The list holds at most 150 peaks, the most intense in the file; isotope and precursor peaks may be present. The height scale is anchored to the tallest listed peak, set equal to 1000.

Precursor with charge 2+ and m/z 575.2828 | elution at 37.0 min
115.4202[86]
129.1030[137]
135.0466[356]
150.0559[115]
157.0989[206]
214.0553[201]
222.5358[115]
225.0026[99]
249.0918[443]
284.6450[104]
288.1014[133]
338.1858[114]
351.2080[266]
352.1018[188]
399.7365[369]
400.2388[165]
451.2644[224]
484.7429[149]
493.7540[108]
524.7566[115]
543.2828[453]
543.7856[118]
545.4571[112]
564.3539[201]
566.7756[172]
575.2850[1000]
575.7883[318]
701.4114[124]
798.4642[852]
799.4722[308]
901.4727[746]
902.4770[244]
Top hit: TM[+15.9949]CPHILRY
Match probability: 99%
Close rivals: -
Modified residues: oxidation on M2
Elemental formula: C50H80N14O13S2
Intensity explained: 80%
Cleavages seen: 8 of 8
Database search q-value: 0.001
From protein: Eukaryotic translation initiation factor 3 subunit E (EIF3E, P60228)
Neutral mass: 1148.551 Da
Order not shown by the fragments: none
Interpreted peaks: prec²⁺ at 575.2850, y6 at 798.4642, y7 at 901.4727, prec-CH4SO²⁺ at 543.2828, b2 at 249.0918, y6²⁺ at 399.7365, prec²⁺ isotope at 575.7883, y6 isotope at 799.4722, y5²⁺ at 351.2080, y7 isotope at 902.4770, y3 at 451.2644, y4 at 564.3539, b3 at 352.1018, prec-NH3²⁺ at 566.7756, y6²⁺ isotope at 400.2388, b8²⁺ at 484.7429, b3-CH4SO at 288.1014, y5 at 701.4114, prec-CH4SO²⁺ isotope at 543.7856, y8²⁺ at 524.7566, y2 at 338.1858

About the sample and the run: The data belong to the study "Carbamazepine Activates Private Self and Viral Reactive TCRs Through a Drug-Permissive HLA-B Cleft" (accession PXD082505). Sample species: Homo sapiens. Conditions of this sample: strain: 721.221 B-lymphoblastoid cell line (monoallelic HLA); material: cells; genotype: HLA-B*15:02; treatment: no drug; extract: HLA class I-bound peptides (W6/32 immunoprecipitation, acid elution). The analysis was done without digesting the sample with a protease. Instrument and fragmentation method: Orbitrap Fusion, HCD.